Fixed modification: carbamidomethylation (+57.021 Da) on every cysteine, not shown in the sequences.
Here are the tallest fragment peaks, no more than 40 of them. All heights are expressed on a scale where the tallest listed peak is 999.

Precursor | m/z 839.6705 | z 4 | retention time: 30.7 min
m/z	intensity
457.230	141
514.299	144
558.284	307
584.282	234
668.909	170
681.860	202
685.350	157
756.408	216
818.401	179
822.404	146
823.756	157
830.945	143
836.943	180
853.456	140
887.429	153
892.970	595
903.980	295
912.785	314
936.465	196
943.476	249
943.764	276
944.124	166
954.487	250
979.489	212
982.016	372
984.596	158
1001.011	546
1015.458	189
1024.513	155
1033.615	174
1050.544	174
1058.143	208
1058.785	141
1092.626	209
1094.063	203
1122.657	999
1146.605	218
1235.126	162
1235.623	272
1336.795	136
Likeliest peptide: EGVPFANATPNASVDTPALQEMAKQESVAVAGR, low
Observed mass: 3354.653 Da
Explained peaks:
y24^3+	823.756
b9	887.429
y17^2+	892.970
y19^2+	1001.011
y20^2+	1050.544
y21^2+	1094.063
y24^2+	1235.126
y24^2+ 13C	1235.623

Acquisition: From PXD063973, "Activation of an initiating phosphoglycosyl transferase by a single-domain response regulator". Sample species: Myxococcus xanthus DK 1622. Recorded for this sample: strain: DK1622 background; material: cells. Protease: trypsin. Acquisition details: instrument Orbitrap Exploris 480, fragmentation HCD.